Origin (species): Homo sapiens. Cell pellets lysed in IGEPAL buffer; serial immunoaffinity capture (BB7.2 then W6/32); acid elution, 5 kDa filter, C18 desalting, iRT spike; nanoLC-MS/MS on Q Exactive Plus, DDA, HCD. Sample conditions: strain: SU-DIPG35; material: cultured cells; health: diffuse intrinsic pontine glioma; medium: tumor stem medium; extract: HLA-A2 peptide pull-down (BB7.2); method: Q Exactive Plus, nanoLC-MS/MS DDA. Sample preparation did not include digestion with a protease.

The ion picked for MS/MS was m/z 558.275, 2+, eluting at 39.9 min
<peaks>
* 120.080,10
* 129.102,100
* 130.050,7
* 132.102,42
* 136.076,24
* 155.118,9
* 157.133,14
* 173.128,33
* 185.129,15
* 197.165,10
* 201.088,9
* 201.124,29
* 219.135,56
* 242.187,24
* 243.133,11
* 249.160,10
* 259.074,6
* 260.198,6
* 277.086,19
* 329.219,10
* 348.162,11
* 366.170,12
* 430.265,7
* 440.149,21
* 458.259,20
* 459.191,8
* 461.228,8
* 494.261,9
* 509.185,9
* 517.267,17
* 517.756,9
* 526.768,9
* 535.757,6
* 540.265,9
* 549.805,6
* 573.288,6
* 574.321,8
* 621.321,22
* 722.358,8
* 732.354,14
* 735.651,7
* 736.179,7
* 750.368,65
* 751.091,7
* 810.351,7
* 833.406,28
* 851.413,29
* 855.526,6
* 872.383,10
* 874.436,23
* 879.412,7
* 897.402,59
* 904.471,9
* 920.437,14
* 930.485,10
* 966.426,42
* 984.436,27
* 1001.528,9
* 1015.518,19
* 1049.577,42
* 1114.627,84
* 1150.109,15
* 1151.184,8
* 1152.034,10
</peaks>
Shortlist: {"KLSEYEM(+15.99)SI": 0.99}
Modified residues: oxidation on M7; Bond coverage: 7 of 8; Protein match: Outer mitochondrial transmembrane helix translocase (ATAD1, Q8NBU5); Protein positions: 68-76; Neutral mass: 1114.535 Da
Explained peaks:
<peaks>
* 120.080,10 [n/a]
* 129.102,100 [n/a]
* 130.050,7 [n/a]
* 132.102,42 [y1]
* 136.076,24 [Imm-Y]
* 155.118,9 [n/a]
* 157.133,14 [n/a]
* 173.128,33 [n/a]
* 185.129,15 [n/a]
* 197.165,10 [n/a]
* 201.088,9 [n/a]
* 201.124,29 [y2-H2O]
* 219.135,56 [y2]
* 242.187,24 [b2]
* 243.133,11 [n/a]
* 249.160,10 [n/a]
* 259.074,6 [n/a]
* 260.198,6 [n/a]
* 277.086,19 [n/a]
* 329.219,10 [b3]
* 348.162,11 [y3-H2O]
* 366.170,12 [y3]
* 430.265,7 [a4]
* 440.149,21 [int(YEM(+15.99))]
* 458.259,20 [b4]
* 459.191,8 [n/a]
* 461.228,8 [n/a]
* 494.261,9 [n/a]
* 509.185,9 [int(SEYE)]
* 517.267,17 [n/a]
* 517.756,9 [n/a]
* 526.768,9 [n/a]
* 535.757,6 [n/a]
* 540.265,9 [n/a]
* 549.805,6 [n/a]
* 573.288,6 [n/a]
* 574.321,8 [n/a]
* 621.321,22 [b5]
* 722.358,8 [n/a]
* 732.354,14 [b6-H2O]
* 735.651,7 [n/a]
* 736.179,7 [n/a]
* 750.368,65 [b6]
* 751.091,7 [n/a]
* 810.351,7 [y7-CH4SO]
* 833.406,28 [b7-CH4SO]
* 851.413,29 [n/a]
* 855.526,6 [n/a]
* 872.383,10 [n/a]
* 874.436,23 [n/a]
* 879.412,7 [n/a]
* 897.402,59 [b7]
* 904.471,9 [n/a]
* 920.437,14 [b8-CH4SO]
* 930.485,10 [n/a]
* 966.426,42 [b8-H2O]
* 984.436,27 [b8]
* 1001.528,9 [n/a]
* 1015.518,19 [n/a]
* 1049.577,42 [n/a]
* 1114.627,84 [n/a]
* 1150.109,15 [n/a]
* 1151.184,8 [n/a]
* 1152.034,10 [n/a]
</peaks>